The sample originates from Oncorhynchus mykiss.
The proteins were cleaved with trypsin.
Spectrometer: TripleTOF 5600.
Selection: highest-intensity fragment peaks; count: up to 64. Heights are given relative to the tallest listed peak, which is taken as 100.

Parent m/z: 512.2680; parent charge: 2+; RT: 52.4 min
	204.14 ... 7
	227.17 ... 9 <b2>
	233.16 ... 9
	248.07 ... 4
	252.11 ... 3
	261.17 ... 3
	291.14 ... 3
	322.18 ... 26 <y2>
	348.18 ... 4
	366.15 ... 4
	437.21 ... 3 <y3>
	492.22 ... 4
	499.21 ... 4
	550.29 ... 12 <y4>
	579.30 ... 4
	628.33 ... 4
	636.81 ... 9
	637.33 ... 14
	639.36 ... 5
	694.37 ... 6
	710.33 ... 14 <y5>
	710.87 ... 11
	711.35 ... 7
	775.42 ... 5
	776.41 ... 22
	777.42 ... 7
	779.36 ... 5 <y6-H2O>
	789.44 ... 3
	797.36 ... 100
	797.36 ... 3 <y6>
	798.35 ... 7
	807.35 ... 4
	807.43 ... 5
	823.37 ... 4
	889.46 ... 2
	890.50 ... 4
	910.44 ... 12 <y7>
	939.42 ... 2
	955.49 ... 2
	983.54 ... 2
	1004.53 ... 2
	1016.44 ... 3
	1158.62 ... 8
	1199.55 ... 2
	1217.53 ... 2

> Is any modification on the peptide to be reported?
Yes, it is modified: carbamidomethylation on C4.

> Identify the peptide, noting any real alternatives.
* LISC[Carbamidomethyl]IDFR (prob. 99%)

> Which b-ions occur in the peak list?
b2.

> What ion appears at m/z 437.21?
That peak, m/z 437.21, is y3: the last 3 residues (DFR), charge 1+.

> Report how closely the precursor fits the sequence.
Theoretical m/z = 512.2682, thus error = -0.4 ppm.